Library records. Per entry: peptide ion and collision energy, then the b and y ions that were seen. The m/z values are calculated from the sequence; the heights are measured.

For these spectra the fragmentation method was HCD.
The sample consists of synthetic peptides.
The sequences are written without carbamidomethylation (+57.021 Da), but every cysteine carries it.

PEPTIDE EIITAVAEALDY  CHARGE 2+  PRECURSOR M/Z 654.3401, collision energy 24
peak 1126.60 / 12.0 <b11+>; peak 1065.55 / 4.0 <y10+>; peak 1011.57 / 21.0 <b10+>; peak 952.46 / 4.0 <y9+>; peak 898.49 / 56.0 <b9+>
peak 851.41 / 2.0 <y8+>; peak 827.45 / 25.0 <b8+>; peak 780.38 / 5.0 <y7+>; peak 698.41 / 18.0 <b7+>; peak 681.31 / 29.0 <y6+>
peak 627.37 / 41.0 <b6+>; peak 610.27 / 8.0 <y5+>; peak 528.30 / 17.0 <b5+>; peak 481.23 / 13.0 <y4+>; peak 457.27 / 4.0 <b4+>
peak 410.19 / 13.0 <y3+>; peak 356.22 / 7.0 <b3+>; peak 297.11 / 100.0 <y2+>; peak 182.08 / 75.0 <y1+>

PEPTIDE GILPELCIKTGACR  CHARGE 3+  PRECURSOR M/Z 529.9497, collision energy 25
peak 709.37 / 17.0 <y12++>; peak 692.35 / 2.0 <y6+>; peak 652.83 / 100.0 <y11++>; peak 604.30 / 4.0 <y10++>; peak 564.26 / 2.0 <y5+>
peak 539.78 / 5.0 <y9++>; peak 284.20 / 6.0 <b3+>; peak 171.11 / 10.0 <b2+>

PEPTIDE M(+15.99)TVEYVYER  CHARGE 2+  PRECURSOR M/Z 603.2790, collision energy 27
peak 1058.52 / 12.0 <y8+>; peak 957.47 / 58.0 <y7+>; peak 858.40 / 100.0 <y6+>; peak 739.33 / 2.0 <b6+>; peak 729.36 / 63.0 <y5+>
peak 640.26 / 4.0 <b5+>; peak 566.29 / 41.0 <y4+>; peak 479.24 / 3.0 <y7++>; peak 477.20 / 13.0 <b4+>; peak 467.22 / 46.0 <y3+>
peak 365.18 / 2.0 <y5++>; peak 348.16 / 36.0 <b3+>; peak 304.16 / 9.0 <y2+>; peak 249.09 / 80.0 <b2+>; peak 175.12 / 16.0 <y1+>

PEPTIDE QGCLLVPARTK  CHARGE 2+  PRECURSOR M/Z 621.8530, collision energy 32
peak 1114.64 / 4.0 <y10+>; peak 1057.62 / 7.0 <y9+>; peak 897.59 / 15.0 <y8+>; peak 784.50 / 32.0 <y7+>; peak 671.42 / 43.0 <y6+>
peak 572.35 / 100.0 <y5+>; peak 548.80 / 7.0 <b10++>; peak 529.31 / 2.0 <y9++>; peak 475.30 / 2.0 <y4+>; peak 459.20 / 5.0 <b4+>
peak 404.26 / 1.0 <y3+>; peak 346.12 / 16.0 <b3+>; peak 248.16 / 1.0 <y2+>; peak 186.09 / 4.0 <b2+>; peak 147.11 / 3.0 <y1+>

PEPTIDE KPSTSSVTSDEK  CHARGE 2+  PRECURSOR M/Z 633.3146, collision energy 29
peak 1137.53 / 100.0 <y11+>; peak 1119.52 / 24.0 <b11+>; peak 1040.47 / 47.0 <y10+>; peak 990.47 / 58.0 <b10+>; peak 953.44 / 18.0 <y9+>
peak 852.39 / 16.0 <y8+>; peak 788.41 / 6.0 <b8+>; peak 765.36 / 9.0 <y7+>; peak 687.37 / 9.0 <b7+>; peak 678.33 / 4.0 <y6+>
peak 588.30 / 4.0 <b6+>; peak 579.26 / 13.0 <y5+>; peak 569.27 / 56.0 <y11++>; peak 560.26 / 7.0 <b11++>; peak 501.27 / 4.0 <b5+>
peak 478.21 / 6.0 <y4+>; peak 414.23 / 5.0 <b4+>; peak 391.18 / 3.0 <y3+>; peak 276.16 / 41.0 <y2+>; peak 226.15 / 27.0 <b2+>
peak 147.11 / 15.0 <y1+>

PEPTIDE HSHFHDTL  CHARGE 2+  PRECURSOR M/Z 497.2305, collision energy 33
peak 856.39 / 18.0 <y7+>; peak 769.36 / 11.0 <y6+>; peak 761.31 / 8.0 <b6+>; peak 646.28 / 9.0 <b5+>; peak 632.30 / 11.0 <y5+>
peak 509.23 / 26.0 <b4+>; peak 485.24 / 23.0 <y4+>; peak 431.68 / 27.0 <b7++>; peak 381.16 / 100.0 <b6++>; peak 362.16 / 13.0 <b3+>
peak 323.65 / 22.0 <b5++>; peak 233.15 / 15.0 <y2+>; peak 225.10 / 45.0 <b2+>; peak 132.10 / 9.0 <y1+>